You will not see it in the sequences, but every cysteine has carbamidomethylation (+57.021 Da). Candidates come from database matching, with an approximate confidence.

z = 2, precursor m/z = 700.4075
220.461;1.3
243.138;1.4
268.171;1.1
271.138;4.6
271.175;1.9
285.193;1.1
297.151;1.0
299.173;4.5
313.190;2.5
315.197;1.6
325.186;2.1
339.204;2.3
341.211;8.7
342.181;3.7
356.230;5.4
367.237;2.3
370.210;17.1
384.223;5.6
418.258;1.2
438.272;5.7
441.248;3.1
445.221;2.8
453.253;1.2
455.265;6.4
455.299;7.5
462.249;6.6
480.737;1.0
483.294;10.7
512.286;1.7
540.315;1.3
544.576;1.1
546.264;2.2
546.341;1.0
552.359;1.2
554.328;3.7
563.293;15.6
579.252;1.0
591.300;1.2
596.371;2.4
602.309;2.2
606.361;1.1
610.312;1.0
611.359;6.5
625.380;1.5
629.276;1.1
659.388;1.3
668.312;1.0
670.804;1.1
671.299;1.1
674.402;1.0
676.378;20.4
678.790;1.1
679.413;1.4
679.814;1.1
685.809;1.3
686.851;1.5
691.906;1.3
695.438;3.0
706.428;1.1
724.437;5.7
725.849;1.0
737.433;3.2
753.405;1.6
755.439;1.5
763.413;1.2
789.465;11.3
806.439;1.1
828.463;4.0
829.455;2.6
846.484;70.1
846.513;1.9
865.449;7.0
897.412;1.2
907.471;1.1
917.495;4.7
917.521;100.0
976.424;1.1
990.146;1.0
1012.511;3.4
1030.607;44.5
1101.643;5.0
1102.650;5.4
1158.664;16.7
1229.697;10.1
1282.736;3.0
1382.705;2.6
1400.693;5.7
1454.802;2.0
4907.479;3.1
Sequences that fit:
- VAAGAIAGLLTWTR, 99%
Modified residues: none; Chemical formula: C64H106N18O17; Precursor mass error: +1.5 ppm; Explained intensity: 72%; Backbone bonds with an ion: 10 of 13; Neutral mass: 1398.800 Da; Residues the ladder does not order: V1-A2, W12-R14
Ions assigned: 271.138: int. AAGA; 271.175: a4; 299.173: b4; 313.190: int. AGAI; 370.210: b5; 445.221: y3-NH3; 455.299: a6; 462.249: y3; 483.294: b6; 546.264: y4-NH3; 554.328: b7; 563.293: y4; 676.378: y5; 706.428: b9-H2O; 724.437: b9; 789.465: y6; 829.455: y7-NH3; 846.484: y7; 917.521: y8; 1030.607: y9; 1101.643: y10; 1102.650: y10 M+1; 1158.664: y11; 1229.697: y12; 1282.736: y13-H2O

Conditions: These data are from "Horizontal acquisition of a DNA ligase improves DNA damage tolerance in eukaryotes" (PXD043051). The sample is from Adineta vaga. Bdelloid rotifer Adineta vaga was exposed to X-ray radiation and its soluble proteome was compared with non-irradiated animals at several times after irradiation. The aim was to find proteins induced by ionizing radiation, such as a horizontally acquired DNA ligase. Digest: trypsin. What were the spectra measured on? timsTOF Pro.